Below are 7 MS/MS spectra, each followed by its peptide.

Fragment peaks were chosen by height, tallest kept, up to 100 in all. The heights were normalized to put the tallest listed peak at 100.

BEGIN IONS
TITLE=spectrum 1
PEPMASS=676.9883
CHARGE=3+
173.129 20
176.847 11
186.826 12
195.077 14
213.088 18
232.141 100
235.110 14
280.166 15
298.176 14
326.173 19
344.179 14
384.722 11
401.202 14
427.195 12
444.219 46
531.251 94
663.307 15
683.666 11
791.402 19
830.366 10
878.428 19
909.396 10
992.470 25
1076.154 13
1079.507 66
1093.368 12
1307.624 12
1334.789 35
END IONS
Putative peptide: (ac)-TSIGTGYDLSNSIFSPDGR
Estimated confidence: confident
Matched intensity: 68% | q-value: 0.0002
Fragment ions: {"b2-H2O": 213.088, "y2": 232.141, "b3-H2O": 326.173, "b3": 344.179, "b4": 401.202, "y4-NH3": 427.195, "y4": 444.219, "y5": 531.251, "y7": 791.402, "y8": 878.428, "y9": 992.470, "y10": 1079.507, "y12": 1307.624}

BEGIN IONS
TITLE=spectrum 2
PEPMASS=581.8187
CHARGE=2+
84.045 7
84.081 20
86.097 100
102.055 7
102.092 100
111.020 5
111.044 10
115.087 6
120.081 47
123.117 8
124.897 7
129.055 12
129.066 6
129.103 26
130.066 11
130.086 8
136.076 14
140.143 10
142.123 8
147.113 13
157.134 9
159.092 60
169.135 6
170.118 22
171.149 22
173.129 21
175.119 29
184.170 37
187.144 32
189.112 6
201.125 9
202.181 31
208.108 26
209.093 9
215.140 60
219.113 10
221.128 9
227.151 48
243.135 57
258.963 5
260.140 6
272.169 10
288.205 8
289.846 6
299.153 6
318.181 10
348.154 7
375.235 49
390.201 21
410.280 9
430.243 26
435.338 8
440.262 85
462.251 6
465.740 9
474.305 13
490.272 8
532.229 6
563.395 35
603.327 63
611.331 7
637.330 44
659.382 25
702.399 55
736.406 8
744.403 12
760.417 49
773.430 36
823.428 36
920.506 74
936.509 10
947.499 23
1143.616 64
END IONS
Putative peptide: LEFAVYPAPR
Estimated confidence: confident
Matched intensity: 38% | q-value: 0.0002
Fragment ions: {"E-H2O immonium": 84.045, "L/I immonium": 86.097, "E immonium": 102.055, "F immonium": 120.081, "Y immonium": 136.076, "y1": 175.119, "a2": 215.140, "b2": 243.135, "y2": 272.169, "FAV internal": 318.181, "EFA internal": 348.154, "b3": 390.201, "y4": 440.262, "y5": 603.327, "y6": 702.399, "y7": 773.430, "y8": 920.506}

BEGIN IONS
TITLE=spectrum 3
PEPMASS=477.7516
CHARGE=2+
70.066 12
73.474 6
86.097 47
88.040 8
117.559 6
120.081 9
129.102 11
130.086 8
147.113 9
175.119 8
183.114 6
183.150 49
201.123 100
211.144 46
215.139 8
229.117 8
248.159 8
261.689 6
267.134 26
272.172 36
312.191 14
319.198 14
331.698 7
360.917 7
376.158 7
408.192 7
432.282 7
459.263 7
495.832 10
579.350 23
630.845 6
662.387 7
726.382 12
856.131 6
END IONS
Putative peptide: DLM(ox)FIATK
Estimated confidence: confident
Matched intensity: 51% | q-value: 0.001
Fragment ions: {"L/I immonium": 86.097, "a1": 88.040, "F immonium": 120.081, "y1-H2O": 129.102, "y1-NH3": 130.086, "y1": 147.113, "a2": 201.123, "b2": 229.117, "y2": 248.159, "y3": 319.198, "b3": 376.158, "y4": 432.282, "y5": 579.350, "y6-CH4SO": 662.387, "y6": 726.382}

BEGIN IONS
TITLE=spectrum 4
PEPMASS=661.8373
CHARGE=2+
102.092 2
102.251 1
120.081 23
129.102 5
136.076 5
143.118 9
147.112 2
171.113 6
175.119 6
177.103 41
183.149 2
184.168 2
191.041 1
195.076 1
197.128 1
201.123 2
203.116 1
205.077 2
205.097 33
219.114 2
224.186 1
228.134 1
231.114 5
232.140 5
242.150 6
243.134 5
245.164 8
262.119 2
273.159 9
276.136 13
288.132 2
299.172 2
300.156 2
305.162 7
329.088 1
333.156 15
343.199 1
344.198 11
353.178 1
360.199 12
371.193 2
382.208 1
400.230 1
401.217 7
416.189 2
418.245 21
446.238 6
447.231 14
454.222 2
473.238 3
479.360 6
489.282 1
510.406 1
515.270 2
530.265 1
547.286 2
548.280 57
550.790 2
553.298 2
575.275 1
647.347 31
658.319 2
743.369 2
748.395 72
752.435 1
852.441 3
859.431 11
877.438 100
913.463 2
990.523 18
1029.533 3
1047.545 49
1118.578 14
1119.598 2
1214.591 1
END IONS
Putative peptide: GFAGLETVTSGAGR
Estimated confidence: confident
Matched intensity: 84% | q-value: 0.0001
Fragment ions: {"F immonium": 120.081, "GL-CO internal": 143.118, "GL internal": 171.113, "y1": 175.119, "a2": 177.103, "TV internal": 201.123, "b2": 205.097, "FA internal": 219.114, "y2": 232.140, "AGL internal": 242.150, "LE internal": 243.134, "b3": 276.136, "GLE internal": 300.156, "a4": 305.162, "b4": 333.156, "y4": 360.199, "AGLE internal": 371.193, "a5": 418.245, "b5": 446.238, "y5": 447.231, "y11-H2O++": 515.270, "y6-H2O": 530.265, "y6": 548.280, "y12-H2O++": 550.790, "y7": 647.347, "b7-H2O": 658.319, "y8": 748.395, "y9-H2O": 859.431, "y9": 877.438, "y10": 990.523, "y11-H2O": 1029.533, "y11": 1047.545, "y12": 1118.578}

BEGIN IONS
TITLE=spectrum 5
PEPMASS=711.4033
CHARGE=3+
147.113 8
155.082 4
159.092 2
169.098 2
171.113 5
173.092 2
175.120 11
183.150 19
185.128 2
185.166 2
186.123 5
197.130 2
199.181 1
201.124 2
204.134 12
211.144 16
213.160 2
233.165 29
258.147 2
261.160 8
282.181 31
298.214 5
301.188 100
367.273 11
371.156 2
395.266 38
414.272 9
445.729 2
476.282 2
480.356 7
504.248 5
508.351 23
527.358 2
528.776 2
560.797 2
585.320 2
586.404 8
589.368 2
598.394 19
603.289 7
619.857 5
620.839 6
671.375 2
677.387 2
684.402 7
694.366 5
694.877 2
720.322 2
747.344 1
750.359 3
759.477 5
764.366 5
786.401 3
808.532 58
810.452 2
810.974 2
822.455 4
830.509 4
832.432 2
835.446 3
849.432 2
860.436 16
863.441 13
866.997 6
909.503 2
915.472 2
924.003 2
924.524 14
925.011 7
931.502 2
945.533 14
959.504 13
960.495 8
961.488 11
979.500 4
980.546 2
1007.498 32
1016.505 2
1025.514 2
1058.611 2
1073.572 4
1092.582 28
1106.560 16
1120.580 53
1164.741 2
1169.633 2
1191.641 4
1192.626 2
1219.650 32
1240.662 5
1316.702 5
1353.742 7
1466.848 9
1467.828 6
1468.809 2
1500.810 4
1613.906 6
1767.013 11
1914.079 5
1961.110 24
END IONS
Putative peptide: KAGVDHGPQALIDAGLLTSLR
Estimated confidence: fairly confident
Matched intensity: 7% | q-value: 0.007
Fragment ions: {"y1": 175.120, "b9++": 445.729, "y4": 476.282, "b11-H2O++": 528.776, "b12-H2O++": 585.320, "y5": 589.368, "y13-NH3++": 677.387, "y7": 759.477, "y16-H2O++": 822.455, "y8": 830.509, "y9": 945.533, "b10": 961.488, "y10": 1058.611, "b12-H2O": 1169.633, "y14": 1467.828}

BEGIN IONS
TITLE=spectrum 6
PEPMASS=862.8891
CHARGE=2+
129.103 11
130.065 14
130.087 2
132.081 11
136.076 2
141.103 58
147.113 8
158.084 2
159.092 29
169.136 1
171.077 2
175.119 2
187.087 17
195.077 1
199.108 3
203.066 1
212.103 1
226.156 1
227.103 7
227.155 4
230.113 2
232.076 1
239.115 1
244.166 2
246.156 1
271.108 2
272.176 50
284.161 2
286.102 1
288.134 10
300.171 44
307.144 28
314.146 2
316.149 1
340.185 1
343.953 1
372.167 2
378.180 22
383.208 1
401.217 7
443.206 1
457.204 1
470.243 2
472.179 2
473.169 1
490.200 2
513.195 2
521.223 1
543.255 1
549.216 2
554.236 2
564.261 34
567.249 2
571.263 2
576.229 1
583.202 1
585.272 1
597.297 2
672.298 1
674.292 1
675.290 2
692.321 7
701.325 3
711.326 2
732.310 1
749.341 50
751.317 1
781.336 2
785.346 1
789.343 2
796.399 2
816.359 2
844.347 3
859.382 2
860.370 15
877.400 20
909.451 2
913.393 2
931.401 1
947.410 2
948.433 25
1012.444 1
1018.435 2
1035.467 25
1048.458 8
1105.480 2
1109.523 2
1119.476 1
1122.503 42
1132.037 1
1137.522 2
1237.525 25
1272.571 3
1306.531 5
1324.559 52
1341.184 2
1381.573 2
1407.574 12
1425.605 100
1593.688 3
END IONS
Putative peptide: IWTSDSSAQGQWAC(cam)K
Estimated confidence: confident
Matched intensity: 73% | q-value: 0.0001
Fragment ions: {"y1-H2O": 129.103, "y1-NH3": 130.087, "y1": 147.113, "W immonium": 159.092, "SD internal": 203.066, "AC(cam) internal": 232.076, "a2": 272.176, "WT internal": 288.134, "b2": 300.171, "y2": 307.144, "QGQ internal": 314.146, "GQW internal": 372.167, "y3": 378.180, "b3-H2O": 383.208, "b3": 401.217, "GQWA internal": 443.206, "b4-H2O": 470.243, "y4": 564.261, "b5-H2O": 585.272, "b6-H2O": 672.298, "y5-NH3": 675.290, "y5": 692.321, "y6-NH3": 732.310, "y6": 749.341, "y7-NH3": 860.370, "y7": 877.400, "y8-NH3": 931.401, "y8": 948.433, "y9-NH3": 1018.435, "y9": 1035.467, "y10-NH3": 1105.480, "y10": 1122.503, "y11": 1237.525, "y12": 1324.559, "y13": 1425.605, "y14-H2O": 1593.688}

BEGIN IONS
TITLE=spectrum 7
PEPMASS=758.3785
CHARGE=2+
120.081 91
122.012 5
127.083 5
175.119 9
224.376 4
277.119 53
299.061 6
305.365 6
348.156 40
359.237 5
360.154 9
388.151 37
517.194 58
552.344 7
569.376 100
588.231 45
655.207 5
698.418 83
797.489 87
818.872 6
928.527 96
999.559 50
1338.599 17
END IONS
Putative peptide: (pyro)-QEFEAMVEPLLAR
Estimated confidence: confident
Matched intensity: 93% | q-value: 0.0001
Fragment ions: {"F immonium": 120.081, "y1": 175.119, "EF internal": 277.119, "FEA internal": 348.156, "y3": 359.237, "a3": 360.154, "b3": 388.151, "b4": 517.194, "y5-NH3": 552.344, "y5": 569.376, "b5": 588.231, "y6": 698.418, "y7": 797.489, "y8": 928.527, "y9": 999.559}

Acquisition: The sample material stems from Verticillium dahliae JR2. The sample was digested using trypsin. Which instrument? Q Exactive HF. Peaks come from MaxQuant's processed lists, in which most multiply charged fragments are given as 1+.